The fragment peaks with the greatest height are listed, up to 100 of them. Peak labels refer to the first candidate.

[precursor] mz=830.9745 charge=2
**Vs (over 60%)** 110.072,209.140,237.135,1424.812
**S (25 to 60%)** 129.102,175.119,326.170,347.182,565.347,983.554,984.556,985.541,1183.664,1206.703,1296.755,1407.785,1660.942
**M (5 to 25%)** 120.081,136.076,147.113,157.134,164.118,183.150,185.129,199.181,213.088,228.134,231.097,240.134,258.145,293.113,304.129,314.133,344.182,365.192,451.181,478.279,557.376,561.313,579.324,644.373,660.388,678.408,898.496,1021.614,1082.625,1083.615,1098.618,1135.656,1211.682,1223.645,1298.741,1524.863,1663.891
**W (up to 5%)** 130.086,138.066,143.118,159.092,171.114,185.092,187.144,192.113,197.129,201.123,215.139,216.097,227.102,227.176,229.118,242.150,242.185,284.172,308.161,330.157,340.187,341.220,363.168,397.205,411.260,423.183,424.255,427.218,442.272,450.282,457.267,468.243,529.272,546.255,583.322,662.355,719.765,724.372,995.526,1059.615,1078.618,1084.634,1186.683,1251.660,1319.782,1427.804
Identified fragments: 175.119 [y1 +R], 644.373 [y5], 983.554 [y8 +PLE], 1082.625 [y9 +V], 1183.664 [y10 +T], 1296.755 [y11 +L], 1424.812 [y12 +Q], 237.135 [b2 +HV], 365.192 [b3 +Q], 478.279 [b4 +L], 579.324 [b5 +T], 1407.785 [y12-NH3], 347.182 [b3-H2O], 561.313 [b5-H2O], 660.388 [b6-H2O], 209.140 [a2], 450.282 [a4], 1660.942 [precursor], 187.144 [int(LT-CO)], 197.129 [int(VP)], 199.181 [int(LI-CO)], 201.123 [int(TV)], 215.139 [int(LT)], 227.176 [int(LI)], 228.134 [int(VQ)], 229.118 [int(ID)], 242.150 [int(QL)], 340.187 [int(PLE)], 341.220 [int(VQL)], 411.260 [int(LTVP)], 468.243 [int(PLEQ)], 110.072 [Imm-H], 984.556 [y8 isotope]
Best candidate: HVQLTVPLEQLIDR (0.99)
Modifications: none; Calculated mass: 1659.9308 Da; Matched intensity: 57%; Backbone bonds with an ion: 7 of 13; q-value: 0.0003; Protein: Glutaredoxin domain-containing protein (LOC100840069, I1IV88); Species: Brachypodium distachyon; Measured neutral mass: 1659.934 Da

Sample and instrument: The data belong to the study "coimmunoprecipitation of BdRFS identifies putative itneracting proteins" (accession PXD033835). Origin (species): Brachypodium distachyon. Recorded for this sample: material: leaf; health: healthy; extract: co-immunoprecipitation eluate, in-gel trypsin digest. The proteins were cleaved with trypsin. Spectra from Q Exactive HF. Fragments with a clear isotope pattern were recalculated as singly charged ions.